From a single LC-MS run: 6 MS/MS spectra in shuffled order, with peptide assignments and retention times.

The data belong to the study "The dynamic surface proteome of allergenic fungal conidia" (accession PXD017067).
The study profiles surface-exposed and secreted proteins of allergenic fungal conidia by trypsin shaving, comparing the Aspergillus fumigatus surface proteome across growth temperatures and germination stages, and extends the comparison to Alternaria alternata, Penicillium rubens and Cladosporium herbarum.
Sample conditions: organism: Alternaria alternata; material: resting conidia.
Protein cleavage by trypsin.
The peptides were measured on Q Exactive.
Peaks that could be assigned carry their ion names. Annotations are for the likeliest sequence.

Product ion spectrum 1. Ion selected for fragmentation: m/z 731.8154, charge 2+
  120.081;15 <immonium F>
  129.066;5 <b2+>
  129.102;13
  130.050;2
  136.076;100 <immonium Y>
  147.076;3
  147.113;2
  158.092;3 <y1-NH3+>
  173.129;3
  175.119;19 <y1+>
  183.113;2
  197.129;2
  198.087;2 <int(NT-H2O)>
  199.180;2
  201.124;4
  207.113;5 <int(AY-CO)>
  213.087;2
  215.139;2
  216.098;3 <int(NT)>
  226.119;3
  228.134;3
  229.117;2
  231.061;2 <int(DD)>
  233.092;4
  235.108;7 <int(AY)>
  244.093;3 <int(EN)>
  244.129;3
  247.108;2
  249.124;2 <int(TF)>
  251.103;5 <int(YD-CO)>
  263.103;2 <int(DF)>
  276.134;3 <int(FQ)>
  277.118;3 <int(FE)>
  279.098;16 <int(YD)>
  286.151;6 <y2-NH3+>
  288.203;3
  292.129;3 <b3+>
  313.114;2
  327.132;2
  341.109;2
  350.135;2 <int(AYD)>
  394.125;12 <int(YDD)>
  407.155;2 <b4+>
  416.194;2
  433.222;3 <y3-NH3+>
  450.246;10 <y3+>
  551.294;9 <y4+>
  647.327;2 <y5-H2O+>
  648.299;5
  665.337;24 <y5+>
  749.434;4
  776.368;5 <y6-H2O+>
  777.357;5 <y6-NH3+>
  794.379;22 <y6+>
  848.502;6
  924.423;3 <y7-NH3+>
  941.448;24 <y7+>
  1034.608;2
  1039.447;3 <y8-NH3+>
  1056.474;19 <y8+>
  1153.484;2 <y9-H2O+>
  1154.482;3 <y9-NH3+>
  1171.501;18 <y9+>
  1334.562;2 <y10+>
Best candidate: GAYDDFENTFQR
ID confidence: very strong
Lower-ranked matches: none found
Recorded at 35.8 min

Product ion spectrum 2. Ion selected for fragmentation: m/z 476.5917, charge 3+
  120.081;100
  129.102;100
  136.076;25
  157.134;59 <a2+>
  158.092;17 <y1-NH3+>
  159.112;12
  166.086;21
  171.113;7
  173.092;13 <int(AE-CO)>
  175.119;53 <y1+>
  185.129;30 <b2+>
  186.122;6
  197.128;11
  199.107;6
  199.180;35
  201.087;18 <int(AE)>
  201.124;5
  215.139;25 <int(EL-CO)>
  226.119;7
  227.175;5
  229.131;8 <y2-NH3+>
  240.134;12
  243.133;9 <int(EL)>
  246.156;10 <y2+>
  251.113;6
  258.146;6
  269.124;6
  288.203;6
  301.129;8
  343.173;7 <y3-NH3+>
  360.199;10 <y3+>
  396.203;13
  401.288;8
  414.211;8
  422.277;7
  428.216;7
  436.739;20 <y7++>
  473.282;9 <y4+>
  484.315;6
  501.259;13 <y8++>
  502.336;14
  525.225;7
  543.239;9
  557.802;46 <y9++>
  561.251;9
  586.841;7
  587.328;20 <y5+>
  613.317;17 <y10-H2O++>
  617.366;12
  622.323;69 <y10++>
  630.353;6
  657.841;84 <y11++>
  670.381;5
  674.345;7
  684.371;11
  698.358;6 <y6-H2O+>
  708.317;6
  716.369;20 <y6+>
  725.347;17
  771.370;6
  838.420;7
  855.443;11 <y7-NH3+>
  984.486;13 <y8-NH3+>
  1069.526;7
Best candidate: LAELERENLNAR
ID confidence: very strong
Lower-ranked matches: none found
Recorded at 19.4 min

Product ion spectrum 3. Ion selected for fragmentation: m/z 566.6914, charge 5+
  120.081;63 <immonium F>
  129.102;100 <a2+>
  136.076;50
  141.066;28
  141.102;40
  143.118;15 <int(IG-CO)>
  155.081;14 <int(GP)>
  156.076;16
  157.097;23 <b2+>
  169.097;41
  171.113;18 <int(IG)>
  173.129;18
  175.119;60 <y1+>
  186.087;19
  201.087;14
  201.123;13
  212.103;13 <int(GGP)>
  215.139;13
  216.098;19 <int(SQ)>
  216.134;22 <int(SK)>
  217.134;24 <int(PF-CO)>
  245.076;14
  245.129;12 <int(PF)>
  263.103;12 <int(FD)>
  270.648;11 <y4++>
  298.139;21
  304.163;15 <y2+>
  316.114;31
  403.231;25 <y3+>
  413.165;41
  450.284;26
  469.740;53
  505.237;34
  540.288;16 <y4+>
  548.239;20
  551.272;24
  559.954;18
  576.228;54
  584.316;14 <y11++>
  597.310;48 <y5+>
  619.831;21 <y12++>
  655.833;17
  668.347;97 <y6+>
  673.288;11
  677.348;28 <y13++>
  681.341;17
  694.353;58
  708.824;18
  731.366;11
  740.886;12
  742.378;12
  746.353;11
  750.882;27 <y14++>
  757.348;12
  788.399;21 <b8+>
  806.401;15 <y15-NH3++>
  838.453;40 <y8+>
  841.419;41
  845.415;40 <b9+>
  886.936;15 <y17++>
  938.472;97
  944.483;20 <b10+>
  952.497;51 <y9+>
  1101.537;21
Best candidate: VGGPFSKDGVIGSQFDASKNGIAGHVER
ID confidence: very strong
Lower-ranked matches: none found
Recorded at 32.2 min

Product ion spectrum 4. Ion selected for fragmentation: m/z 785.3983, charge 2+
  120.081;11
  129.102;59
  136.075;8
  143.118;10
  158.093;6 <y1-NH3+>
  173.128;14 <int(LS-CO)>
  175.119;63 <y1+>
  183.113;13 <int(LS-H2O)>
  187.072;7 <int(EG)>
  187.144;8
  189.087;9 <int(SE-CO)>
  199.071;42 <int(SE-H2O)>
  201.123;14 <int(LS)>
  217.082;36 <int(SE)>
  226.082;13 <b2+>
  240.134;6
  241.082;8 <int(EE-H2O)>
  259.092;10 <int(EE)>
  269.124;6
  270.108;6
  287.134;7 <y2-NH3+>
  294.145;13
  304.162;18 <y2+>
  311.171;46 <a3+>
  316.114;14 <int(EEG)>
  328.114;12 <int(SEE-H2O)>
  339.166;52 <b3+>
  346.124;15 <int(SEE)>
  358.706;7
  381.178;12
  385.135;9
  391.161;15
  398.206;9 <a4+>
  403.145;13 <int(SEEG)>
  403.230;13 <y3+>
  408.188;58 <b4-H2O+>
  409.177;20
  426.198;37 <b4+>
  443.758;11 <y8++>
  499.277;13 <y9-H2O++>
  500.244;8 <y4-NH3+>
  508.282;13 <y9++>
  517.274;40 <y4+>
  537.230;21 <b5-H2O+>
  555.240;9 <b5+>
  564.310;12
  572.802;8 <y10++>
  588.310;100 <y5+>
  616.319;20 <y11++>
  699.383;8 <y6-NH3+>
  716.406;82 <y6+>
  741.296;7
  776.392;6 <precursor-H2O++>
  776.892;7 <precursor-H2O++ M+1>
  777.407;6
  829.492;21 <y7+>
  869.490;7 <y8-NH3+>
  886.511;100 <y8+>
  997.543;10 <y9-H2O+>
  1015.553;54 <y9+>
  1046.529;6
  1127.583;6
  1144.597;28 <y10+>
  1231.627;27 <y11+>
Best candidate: [Gln->pyro-Glu]-QNLSEEGLKANVER
ID confidence: very strong
Lower-ranked matches: none found
Recorded at 28.0 min

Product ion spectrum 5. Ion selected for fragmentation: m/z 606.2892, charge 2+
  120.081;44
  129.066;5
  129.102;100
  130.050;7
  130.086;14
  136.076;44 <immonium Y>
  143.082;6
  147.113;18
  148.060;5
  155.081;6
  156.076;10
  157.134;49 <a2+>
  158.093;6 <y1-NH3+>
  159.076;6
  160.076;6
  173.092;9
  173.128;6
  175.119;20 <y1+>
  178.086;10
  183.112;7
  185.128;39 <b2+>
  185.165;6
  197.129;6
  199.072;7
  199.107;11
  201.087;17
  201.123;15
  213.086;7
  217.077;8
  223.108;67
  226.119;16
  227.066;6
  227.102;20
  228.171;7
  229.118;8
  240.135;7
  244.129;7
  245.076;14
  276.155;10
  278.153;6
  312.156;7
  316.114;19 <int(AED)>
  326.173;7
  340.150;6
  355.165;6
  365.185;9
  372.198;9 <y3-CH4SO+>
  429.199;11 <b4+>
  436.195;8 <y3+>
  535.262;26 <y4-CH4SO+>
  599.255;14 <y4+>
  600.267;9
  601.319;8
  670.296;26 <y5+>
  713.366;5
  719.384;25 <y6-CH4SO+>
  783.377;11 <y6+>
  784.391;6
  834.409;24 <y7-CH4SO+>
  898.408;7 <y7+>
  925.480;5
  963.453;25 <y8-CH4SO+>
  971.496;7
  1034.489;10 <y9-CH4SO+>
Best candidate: LAEDIAYNM[Oxidation]R
ID confidence: very strong
Lower-ranked matches: none found
Recorded at 21.5 min

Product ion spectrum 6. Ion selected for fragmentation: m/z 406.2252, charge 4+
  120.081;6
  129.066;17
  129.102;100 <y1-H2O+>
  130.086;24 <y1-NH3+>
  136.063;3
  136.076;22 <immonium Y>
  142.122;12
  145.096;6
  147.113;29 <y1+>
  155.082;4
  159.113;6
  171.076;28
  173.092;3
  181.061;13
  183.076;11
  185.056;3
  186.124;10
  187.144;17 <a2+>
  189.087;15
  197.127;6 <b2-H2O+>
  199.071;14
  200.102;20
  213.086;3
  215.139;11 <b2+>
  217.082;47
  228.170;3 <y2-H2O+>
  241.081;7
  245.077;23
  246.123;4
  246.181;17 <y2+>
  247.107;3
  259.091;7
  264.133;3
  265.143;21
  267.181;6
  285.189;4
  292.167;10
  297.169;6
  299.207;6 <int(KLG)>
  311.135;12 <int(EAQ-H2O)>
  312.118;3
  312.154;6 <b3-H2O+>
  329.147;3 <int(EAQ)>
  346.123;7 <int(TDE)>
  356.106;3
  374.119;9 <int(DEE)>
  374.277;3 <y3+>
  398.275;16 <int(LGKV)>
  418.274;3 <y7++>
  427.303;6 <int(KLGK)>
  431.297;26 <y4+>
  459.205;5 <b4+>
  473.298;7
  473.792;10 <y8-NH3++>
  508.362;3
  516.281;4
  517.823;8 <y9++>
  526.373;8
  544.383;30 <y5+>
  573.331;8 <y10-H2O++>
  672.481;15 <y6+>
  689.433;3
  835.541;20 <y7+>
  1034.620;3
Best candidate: ITDEEAQYKLGKVK
ID confidence: very strong
Lower-ranked matches: none found
Recorded at 17.2 min